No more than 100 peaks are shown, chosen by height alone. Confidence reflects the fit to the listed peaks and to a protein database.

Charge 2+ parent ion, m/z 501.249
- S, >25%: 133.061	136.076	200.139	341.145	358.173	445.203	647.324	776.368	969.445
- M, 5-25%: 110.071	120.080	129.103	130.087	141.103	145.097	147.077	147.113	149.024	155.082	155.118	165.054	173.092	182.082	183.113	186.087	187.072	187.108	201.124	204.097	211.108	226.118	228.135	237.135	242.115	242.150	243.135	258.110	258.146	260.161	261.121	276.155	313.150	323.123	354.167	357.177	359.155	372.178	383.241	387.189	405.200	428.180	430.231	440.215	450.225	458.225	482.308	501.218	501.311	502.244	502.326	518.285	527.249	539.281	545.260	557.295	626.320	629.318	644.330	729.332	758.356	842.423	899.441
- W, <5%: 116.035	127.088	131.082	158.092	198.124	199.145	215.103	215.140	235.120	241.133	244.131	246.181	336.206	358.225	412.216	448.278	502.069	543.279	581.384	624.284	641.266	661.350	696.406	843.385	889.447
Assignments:
- 116.035: y1-NH3+
- 133.061: y1+
- 145.097: a2+
- 155.082: b2-H2O+
- 173.092: b2+
- 186.087: y2-H2O+
- 187.072: y2-NH3+
- 204.097: y2+
- 226.118: b3-H2O+
- 242.115: int. SPG
- 244.131: b3+
- 258.110: int. AAD
- 261.121: y3+
- 313.150: int. SPGA
- 341.145: b4-H2O+
- 357.177: int. AADV
- 358.173: y4+
- 359.155: b4+
- 428.180: y5-NH3+
- 430.231: a5+
- 440.215: b5-H2O+
- 445.203: y5+
- 458.225: b5+
- 527.249: y6-NH3+
- 539.281: b6-H2O+
- 557.295: b6+
- 626.320: b7-H2O+
- 644.330: b7+
- 758.356: y8+
First choice: TAADVVSPGAN (firm, 99%)
Modifications: none; Formula: C41H68N12O17; Intensity explained: 38%; Bond coverage: 9 of 10; Protein match: OTU domain-containing protein 4 (OTUD4, Q01804); Organism: Homo sapiens; Observed mass: 1000.483 Da; Cleavage: one end was not made by the enzyme; Residues whose order the peaks leave open: T1-A2

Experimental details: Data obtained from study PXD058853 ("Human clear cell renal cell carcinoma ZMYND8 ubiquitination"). Material from Homo sapiens was analysed. The study asks how the ubiquitin ligase adaptor SPOP modifies ZMYND8 in clear cell renal cell carcinoma and drives mTOR inhibitor resistance. For this dataset, tagged ZMYND8 was co-expressed with ubiquitin and SPOP in 293T cells and immunopurified (anti-HA or anti-Flag) to map ubiquitination sites. The sample: strain: HEK293T; material: cell lysate immunoprecipitate; genotype: overexpression of tagged ZMYND8, ubiquitin and SPOP. Digestion was done with trypsin. The measurements were made on LTQ Orbitrap Elite. Multiply charged fragments may be listed at their singly charged m/z, since the data were charge-deconvoluted.